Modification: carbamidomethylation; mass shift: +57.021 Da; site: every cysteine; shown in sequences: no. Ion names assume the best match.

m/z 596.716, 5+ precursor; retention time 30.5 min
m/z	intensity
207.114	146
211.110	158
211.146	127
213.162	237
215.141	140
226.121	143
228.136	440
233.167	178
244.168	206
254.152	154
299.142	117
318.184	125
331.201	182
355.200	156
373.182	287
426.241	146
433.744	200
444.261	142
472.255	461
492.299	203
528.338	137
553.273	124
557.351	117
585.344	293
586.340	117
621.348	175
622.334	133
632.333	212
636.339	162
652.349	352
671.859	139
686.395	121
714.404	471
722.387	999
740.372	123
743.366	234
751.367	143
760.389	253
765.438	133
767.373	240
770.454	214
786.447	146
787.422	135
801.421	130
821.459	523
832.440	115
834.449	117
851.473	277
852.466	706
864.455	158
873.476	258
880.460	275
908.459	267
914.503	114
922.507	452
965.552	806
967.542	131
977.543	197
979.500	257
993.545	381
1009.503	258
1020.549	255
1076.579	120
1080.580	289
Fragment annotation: y2+ +PK (244.17) | y5+ +WQR (714.40) | y6+ +H (851.47) | y6++ (426.24) | b3+ +RSE (373.18) | b4+ +V (472.26) | b5+ +L (585.34) | b7+ +ES (801.42) | b8+ +L (914.50) | b11++ +NKD (636.34) | b12++ +A (671.86) | y6-NH3+ (834.45) | y8-NH3+ (1020.55) | a4+ (444.26)
Top hit: RSEVLESLNKDAVNEEESVHWQRPK (0.90)
Elemental formula: C127H203N39O44
Intensity explained: 21%
Backbone bonds with an ion: 10 of 24
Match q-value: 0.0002
Measured neutral mass: 2978.544 Da
Residues the ladder does not order: R1-E3, E6-S7, N9-D11, V13-V19, W21-R23, P24-K25
Probably co-isolated: LSATVTEAFVR (2+), giving y4+ (492.30) | y6+ (722.39) | y7+ (821.46) | y8+ (922.51) | y9+ (993.55) | y10+ (1080.58)

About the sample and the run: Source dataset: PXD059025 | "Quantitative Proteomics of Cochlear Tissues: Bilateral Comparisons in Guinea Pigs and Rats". Species in the dataset: Rattus norvegicus and Cavia porcellus. Whole cochlea protein extraction, SDS-PAGE separation (about 90 µg protein), in-gel trypsin digestion of gel slices; nanoLC (UltiMate 3000) on Q Exactive Orbitrap, data-dependent top-10 MS/MS, label-free. Recorded for this sample: run type: fraction series; material: cochlea (whole tissue); health: healthy; extract: SDS-PAGE in-gel trypsin digest; fraction: gel slice 2. Digestion enzyme: trypsin. For these measurements the instrument was Q Exactive and fragmentation was done by HCD.